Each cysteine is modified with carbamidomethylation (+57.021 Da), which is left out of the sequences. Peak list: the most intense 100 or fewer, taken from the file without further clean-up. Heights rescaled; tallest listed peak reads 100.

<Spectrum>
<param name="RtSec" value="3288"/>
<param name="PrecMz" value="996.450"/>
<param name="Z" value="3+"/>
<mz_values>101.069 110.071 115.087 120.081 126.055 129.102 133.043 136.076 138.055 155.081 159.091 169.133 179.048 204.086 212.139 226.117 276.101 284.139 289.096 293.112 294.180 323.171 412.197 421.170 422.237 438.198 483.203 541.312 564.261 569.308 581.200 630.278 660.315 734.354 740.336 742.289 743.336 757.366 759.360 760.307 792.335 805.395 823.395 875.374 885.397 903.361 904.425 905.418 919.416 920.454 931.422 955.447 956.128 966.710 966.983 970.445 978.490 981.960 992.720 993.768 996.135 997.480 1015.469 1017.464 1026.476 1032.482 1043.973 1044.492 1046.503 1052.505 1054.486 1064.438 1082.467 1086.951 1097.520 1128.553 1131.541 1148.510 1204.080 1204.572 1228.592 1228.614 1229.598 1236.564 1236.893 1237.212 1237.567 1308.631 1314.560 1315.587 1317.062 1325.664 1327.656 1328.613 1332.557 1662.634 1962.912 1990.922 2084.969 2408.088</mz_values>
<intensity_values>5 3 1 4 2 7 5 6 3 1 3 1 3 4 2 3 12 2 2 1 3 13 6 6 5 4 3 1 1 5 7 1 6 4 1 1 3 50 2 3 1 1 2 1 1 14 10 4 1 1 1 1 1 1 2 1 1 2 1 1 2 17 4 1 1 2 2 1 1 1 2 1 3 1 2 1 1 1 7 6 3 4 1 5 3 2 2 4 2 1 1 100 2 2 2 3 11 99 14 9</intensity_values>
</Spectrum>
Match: YEQCPPQPWQSTCPPVQFPPCQQK, 99%
Mods: only the fixed ones
Chemical formula: C132H191N35O39S3
Theoretical neutral mass: 2986.3201 Da
Share of listed intensity explained: 58%
Bond coverage: 13 of 23
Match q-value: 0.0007
Protein: Small proline-rich protein 2A1 (Sprr2a1, Q9CQK8)
Location: 60-83
Species: Mus musculus
Residues the ladder does not order: Y1-E2, P5-Q7, P8-Q10, S11-T12, P20-K24
Peak identities: 1325.664 = y11; 757.366 = y6; 2084.969 = y17; 903.361 = b7; 323.171 = PPQ internal; 904.425 = y7; 2408.088 = b20-17; 581.200 = b4; 129.102 = y1-18; 1204.080 = y20^2; 412.197 = QPW internal; 421.170 = b3; 1204.572 = y20^2+i; 660.315 = y5; 136.076 = Imm-Y; 422.237 = PPVQ internal; 133.043 = Imm-C(cam); 569.308 = PPVQF internal; 101.069 = Imm-Q; 120.081 = Imm-F; 1015.469 = y8-17; 1228.614 = y10; 1308.631 = y11-17; 760.307 = PWQSTC internal; 294.180 = PPV internal; 1662.634 = b13; 743.336 = y12^2; 159.091 = Imm-W; 483.203 = QCPP internal; 226.117 = PQ internal; 284.139 = PW internal; 289.096 = QC internal; 1032.482 = y8; 1314.560 = b10; 740.336 = y6-17; 293.112 = b2; 875.374 = a7; 1131.541 = y9

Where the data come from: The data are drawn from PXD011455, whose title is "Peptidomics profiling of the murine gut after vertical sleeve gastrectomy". Sample from Mus musculus. Conditions of this sample: extract: 80% acetonitrile supernatant, HLB solid phase extraction, reduced and alkylated peptides. There was no protease digestion in this experiment. The mass spectrometer used for acquisition was Q Exactive.